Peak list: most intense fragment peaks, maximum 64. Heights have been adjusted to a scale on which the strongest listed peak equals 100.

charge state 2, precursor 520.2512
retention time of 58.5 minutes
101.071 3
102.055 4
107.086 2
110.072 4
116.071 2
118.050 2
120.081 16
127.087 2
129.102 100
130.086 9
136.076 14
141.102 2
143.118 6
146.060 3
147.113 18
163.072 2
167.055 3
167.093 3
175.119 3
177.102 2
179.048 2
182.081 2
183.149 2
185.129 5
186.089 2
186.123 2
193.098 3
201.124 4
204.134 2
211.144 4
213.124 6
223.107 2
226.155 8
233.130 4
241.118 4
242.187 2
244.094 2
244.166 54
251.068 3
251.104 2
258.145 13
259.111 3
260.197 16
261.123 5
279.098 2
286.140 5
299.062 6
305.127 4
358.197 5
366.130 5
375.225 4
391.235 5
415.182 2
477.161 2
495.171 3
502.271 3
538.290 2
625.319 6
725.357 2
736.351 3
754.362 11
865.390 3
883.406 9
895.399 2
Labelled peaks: imm E 102.06 | a1 129.10 | y1-NH3 130.09 | imm Y 136.08 | y1 147.11 | internal-SY-CO 223.11 | y2-H2O 242.19 | internal-SY 251.10 | a2 258.15 | y2 260.20 | internal-YD 279.10 | b2 286.14 | y3-NH3 358.20 | internal-SYD 366.13 | y3 375.23 | b3 415.18 | internal-ESYD 495.17 | y4 538.29 | y5 625.32 | y6-H2O 736.35 | y6 754.36 | y7-H2O 865.39 | y7 883.41
Best candidate: (cam)-VEESYDLK (highly likely)
Modifications: carbamidomethylation on the N-terminus; Intensity explained: 55%; Backbone bonds with an ion: 7 of 7; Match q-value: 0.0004; From protein: Serpin B3 (SERPINB3, P29508); Protein positions: 289-296; Precursor neutral mass: 1038.488 Da; Residues the ladder does not order: none

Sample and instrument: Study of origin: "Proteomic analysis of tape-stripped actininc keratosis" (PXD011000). The sample was taken from Homo sapiens. Conditions of this sample: material: skin stratum corneum (tape strip); clinical group: actinic keratosis lesion. Cleaved with trypsin. These are HCD spectra acquired on Q Exactive.